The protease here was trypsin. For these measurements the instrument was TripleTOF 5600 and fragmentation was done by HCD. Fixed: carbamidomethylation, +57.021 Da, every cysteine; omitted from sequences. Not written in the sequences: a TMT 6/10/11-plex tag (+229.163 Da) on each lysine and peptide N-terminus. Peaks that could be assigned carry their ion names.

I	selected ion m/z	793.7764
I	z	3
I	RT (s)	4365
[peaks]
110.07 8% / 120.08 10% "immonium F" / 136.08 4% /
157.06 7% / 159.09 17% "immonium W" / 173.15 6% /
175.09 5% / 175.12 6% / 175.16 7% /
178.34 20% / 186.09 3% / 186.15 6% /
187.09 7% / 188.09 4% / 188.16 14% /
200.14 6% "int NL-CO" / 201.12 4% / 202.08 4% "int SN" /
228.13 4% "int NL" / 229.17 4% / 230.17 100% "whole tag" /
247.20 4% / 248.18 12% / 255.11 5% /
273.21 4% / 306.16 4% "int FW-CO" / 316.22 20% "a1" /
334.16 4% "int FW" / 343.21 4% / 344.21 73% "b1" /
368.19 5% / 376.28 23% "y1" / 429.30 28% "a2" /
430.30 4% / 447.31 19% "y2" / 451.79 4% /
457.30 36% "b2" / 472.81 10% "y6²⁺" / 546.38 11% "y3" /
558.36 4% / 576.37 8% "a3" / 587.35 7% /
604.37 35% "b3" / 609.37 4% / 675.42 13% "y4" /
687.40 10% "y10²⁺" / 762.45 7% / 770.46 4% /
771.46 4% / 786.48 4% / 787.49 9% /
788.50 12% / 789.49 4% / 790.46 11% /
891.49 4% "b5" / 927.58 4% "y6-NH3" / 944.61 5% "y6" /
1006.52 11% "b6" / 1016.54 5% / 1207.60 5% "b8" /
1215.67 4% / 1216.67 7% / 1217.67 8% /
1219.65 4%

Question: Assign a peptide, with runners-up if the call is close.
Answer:
1) NIFWTDSNLDRIEVAK (prob. 99%)

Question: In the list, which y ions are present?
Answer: y1, y2, y3, y4, y6 and y10.

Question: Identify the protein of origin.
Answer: Nidogen-1 (NID1, P14543), residues 1034 to 1049.

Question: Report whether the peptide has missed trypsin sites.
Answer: 1, on the C-terminal side of R11.